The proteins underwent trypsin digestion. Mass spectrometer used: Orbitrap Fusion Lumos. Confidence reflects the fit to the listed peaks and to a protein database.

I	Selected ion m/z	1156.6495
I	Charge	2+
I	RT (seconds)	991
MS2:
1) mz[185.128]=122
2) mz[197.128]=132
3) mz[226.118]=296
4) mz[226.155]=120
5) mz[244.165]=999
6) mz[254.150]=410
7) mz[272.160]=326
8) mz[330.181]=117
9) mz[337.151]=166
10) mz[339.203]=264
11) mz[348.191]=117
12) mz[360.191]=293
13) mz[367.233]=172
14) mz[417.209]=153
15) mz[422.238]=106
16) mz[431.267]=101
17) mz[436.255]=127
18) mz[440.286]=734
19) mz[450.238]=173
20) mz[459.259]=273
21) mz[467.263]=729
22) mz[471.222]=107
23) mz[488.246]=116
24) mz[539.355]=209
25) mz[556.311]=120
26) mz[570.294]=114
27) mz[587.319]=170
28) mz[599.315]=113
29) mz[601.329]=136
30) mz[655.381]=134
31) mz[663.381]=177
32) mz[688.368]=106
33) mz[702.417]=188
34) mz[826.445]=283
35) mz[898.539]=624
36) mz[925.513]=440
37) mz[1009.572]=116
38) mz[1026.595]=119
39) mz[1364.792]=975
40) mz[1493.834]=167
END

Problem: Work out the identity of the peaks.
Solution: 244.17 y_2 +PK, 440.29 y_4 +PV, 539.36 y_5 +V, 702.42 y_6 +Y, 898.54 y_8 +PV, 1026.60 y_9 +Q, 1364.79 y_12 +PQI, 1493.83 y_13 +E, 185.13 b_2 +LA, 272.16 b_3 +S, 226.16 y_2-18, 1009.57 y_9-17, 254.15 b_3-18, 367.23 b_4-18, 601.33 b_6-18, 688.37 b_7-18, 197.13 int(PV), 226.12 int(PQ), 330.18 int(SLF-18), 339.20 int(PQI), 348.19 int(SLF), 360.19 int(PVY), 459.26 int(PVYV), 467.26 int(PQIQ), 556.31 int(PVYVP), 655.38 int(PVYVPV), 663.38 int(PQIQPV)

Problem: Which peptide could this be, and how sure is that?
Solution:
#1 LASLFSSLEPQIQPVYVPVPK - 99%

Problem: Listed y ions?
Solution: y2, y4, y5, y6, y8, y9, y12 and y13.

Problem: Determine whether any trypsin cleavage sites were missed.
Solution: Zero.

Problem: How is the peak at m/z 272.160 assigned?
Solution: Peak at m/z 272.160, assigned b_3: the first 3 residues (LAS), charge 1+.